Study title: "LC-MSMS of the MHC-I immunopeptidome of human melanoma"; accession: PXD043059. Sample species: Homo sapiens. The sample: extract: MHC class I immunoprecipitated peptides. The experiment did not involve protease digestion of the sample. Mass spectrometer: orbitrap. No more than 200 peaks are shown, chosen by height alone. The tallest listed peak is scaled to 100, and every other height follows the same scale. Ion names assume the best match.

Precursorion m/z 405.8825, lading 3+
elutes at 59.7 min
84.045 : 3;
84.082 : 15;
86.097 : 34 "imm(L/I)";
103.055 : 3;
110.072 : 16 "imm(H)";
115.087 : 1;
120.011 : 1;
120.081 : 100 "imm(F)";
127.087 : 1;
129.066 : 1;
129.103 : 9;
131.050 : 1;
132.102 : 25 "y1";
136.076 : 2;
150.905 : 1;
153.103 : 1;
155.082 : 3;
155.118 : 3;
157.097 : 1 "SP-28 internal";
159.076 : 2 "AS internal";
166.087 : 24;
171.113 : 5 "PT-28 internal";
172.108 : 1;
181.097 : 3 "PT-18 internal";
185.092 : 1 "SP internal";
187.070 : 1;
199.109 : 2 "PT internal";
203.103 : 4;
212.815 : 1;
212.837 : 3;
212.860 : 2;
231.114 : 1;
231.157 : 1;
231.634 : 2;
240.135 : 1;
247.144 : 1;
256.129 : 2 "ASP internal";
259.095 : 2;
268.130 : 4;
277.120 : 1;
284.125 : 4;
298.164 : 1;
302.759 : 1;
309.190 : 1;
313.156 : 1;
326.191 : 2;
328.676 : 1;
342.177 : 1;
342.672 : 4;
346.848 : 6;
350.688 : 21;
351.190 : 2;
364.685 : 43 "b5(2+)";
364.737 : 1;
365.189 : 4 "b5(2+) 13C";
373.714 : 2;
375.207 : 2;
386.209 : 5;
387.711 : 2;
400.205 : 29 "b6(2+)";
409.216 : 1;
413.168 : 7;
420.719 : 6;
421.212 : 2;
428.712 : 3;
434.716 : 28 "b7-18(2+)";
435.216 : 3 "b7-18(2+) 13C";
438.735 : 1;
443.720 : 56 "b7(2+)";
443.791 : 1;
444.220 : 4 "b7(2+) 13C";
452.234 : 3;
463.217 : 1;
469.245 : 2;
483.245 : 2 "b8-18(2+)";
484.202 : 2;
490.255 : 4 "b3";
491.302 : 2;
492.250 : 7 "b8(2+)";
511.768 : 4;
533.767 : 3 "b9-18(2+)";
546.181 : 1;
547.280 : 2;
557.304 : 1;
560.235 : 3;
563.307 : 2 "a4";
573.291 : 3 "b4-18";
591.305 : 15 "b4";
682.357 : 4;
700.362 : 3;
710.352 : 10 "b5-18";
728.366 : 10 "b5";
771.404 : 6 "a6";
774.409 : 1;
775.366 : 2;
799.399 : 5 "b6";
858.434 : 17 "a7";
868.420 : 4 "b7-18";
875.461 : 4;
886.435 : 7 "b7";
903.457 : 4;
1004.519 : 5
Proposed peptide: RWFTHASPTL
Match probability: 0.99
Alternative assignments: none found
Matched intensity: 68%; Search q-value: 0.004; Source protein: Ribonucleoside-diphosphate reductase large subunit (RRM1, P23921); Protein positions: 196-205; Protein's organism: Homo sapiens